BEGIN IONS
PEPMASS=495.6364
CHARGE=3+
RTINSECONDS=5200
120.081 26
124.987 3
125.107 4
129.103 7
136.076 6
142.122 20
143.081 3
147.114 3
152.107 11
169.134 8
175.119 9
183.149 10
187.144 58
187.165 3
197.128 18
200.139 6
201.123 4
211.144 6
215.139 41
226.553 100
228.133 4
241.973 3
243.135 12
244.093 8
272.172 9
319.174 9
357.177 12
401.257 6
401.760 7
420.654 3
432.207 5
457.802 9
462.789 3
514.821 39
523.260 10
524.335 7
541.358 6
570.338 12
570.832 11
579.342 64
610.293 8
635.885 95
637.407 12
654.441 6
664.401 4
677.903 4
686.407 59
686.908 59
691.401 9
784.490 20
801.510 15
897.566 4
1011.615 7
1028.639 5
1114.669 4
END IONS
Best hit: LTLENIFIIRPR
How sure: high
Theoretical neutral mass: 1483.8875 Da
Species: Fervidobacterium changbaicum
Order not fixed by the main ion series: I9-R10
Ion assignments: 635.885 y10^2+, 579.342 y9^2+, 686.908 y11^2+ 13C, 686.407 y11^2+, 187.144 a2, 215.139 b2, 514.821 y8^2+, 120.081 immonium F, 784.490 y6-NH3, 197.128 b2-H2O, 801.510 y6, 570.338 y9-H2O^2+, 357.177 LEN internal, 243.135 LE internal, 637.407 y5-NH3, 570.832 y9-NH3^2+, 457.802 y7^2+, 175.119 y1, 272.172 y2, 244.093 EN internal, 1011.615 y8-NH3, 524.335 y4-NH3, 541.358 y4, 200.139 NI-CO internal, 654.441 y5, 401.257 y6^2+, 1028.639 y8, 677.903 y11-NH3^2+, 228.133 NI internal, 897.566 y7-NH3

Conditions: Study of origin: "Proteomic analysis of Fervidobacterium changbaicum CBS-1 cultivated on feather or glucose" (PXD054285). The sample derives from Fervidobacterium changbaicum. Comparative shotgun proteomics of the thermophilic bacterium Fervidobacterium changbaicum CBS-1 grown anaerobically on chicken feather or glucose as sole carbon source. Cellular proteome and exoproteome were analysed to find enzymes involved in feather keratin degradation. Sample conditions: strain: CBS-1; genome: CP026721. Peptides were produced with trypsin as the protease. Instrument = Orbitrap Exploris 480.